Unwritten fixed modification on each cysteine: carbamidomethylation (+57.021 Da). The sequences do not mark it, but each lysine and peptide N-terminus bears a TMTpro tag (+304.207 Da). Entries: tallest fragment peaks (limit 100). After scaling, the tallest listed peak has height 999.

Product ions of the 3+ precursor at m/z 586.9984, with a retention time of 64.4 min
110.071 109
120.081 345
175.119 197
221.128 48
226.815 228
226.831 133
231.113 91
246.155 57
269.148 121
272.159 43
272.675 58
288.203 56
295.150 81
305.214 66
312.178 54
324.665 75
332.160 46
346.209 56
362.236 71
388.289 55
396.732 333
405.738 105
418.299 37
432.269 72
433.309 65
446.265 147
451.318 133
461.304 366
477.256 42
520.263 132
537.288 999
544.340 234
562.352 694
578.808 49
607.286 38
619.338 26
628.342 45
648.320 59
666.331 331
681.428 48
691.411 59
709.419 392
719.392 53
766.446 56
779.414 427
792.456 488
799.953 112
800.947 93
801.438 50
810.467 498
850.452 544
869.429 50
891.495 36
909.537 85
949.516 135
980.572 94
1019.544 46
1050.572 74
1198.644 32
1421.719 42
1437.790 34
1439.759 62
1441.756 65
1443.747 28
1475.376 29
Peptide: GVTFTVAIEPQHR
Conf.: 0.99
Formula: C73[13C]7H128N20[15N]2O22; Error: -0.9 ppm; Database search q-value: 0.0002; Neutral mass: 1757.973 Da
Fragment assignments: 110.071 is imm(H), 120.081 is imm(F), 175.119 is y1+, 269.148 is y4++, 272.159 is int(TVA), 295.150 is y2-NH3+, 305.214 is tag ion, 312.178 is y2+, 324.665 is y5-H2O++, 362.236 is b1+, 433.309 is a2+, 461.304 is b2+, 520.263 is y4-NH3+, 537.288 is y4+, 544.340 is b3-H2O+, 562.352 is b3+, 648.320 is y5-H2O+, 666.331 is y5+, 681.428 is a4+, 691.411 is b4-H2O+, 709.419 is b4+, 779.414 is y6+, 792.456 is b5-H2O+, 810.467 is b5+, 850.452 is y7+, 909.537 is b6+, 949.516 is y8+, 980.572 is b7+, 1050.572 is y9+

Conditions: Proteins were cut into peptides with trypsin. The mass spectrometer used for acquisition was Orbitrap Fusion Lumos.